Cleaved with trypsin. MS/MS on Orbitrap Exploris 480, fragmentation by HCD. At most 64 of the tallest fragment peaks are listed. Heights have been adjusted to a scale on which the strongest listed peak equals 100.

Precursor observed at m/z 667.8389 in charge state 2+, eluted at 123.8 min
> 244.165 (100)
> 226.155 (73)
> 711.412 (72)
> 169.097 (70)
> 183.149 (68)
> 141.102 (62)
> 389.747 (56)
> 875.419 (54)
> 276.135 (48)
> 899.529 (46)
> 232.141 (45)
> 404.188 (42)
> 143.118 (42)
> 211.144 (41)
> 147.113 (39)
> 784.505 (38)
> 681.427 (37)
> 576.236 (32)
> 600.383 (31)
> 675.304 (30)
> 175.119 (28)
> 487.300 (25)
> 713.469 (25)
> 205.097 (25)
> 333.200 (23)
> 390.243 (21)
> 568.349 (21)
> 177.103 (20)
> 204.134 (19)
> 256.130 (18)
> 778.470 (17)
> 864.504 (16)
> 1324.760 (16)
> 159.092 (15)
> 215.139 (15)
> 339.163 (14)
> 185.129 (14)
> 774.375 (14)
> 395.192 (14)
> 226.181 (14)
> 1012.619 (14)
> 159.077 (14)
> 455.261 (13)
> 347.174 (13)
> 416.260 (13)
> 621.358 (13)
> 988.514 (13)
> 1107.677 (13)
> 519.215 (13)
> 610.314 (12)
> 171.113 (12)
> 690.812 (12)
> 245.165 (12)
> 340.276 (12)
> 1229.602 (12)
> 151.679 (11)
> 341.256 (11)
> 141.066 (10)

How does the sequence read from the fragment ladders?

The 2+ precursor ion, m/z 667.8389, has neutral mass 1333.663 Da.

Start at 19.018 (water plus a proton) and follow the y series from the C-terminus:
y1 175.119: +156.101 = R
y2 232.141: +57.022 = G
y4 404.188: +172.047 = a gap, perhaps D + G
y5 519.215: +115.027 = D
y6 576.236: +57.021 = G
y7 675.304: +99.068 = V
y8 774.375: +99.071 = V
y9 875.419: +101.044 = T
Going from the last y ion to the whole peptide (MH+): 459.25 = a stretch of undetermined residues

b ions in order from the N-terminus, measured from a proton (1.007):
b2 205.097: +204.090 = a gap, perhaps F + G
b3 276.135: +71.038 = A
b4 347.174: +71.039 = A
b? 988.514: +641.340 = a stretch of undetermined residues
Remaining mass between the last b ion and MH+ - H2O: 328.15 = a stretch of undetermined residues

Given the precursor mass, the b ion at 347.174 and the y ion at 875.419 break bonds that are 113.08 apart: L/I
Given the precursor mass, the b ion at 988.514 and the y ion at 404.188 break bonds that are 57.02 apart: G
Given the precursor mass, the b ion at 988.514 and the y ion at 232.141 break bonds that are 115.02 apart: D

What the steps support is [gap 204.090]AALTVVGDGDGR; they leave the rest open. L is written for L/I.

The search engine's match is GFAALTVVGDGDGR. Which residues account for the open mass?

Gap 204.090 -> GF (204.090)
Total: 1333.663 Da calculated, 1333.663 Da from the precursor.

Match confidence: firm
Labelled peaks: 175.119 (y1+), 177.103 (a2+), 205.097 (b2+), 232.141 (y2+), 276.135 (b3+), 347.174 (b4+), 404.188 (y4+), 519.215 (y5+), 576.236 (y6+), 675.304 (y7+), 774.375 (y8+), 875.419 (y9+), 988.514 (b11+)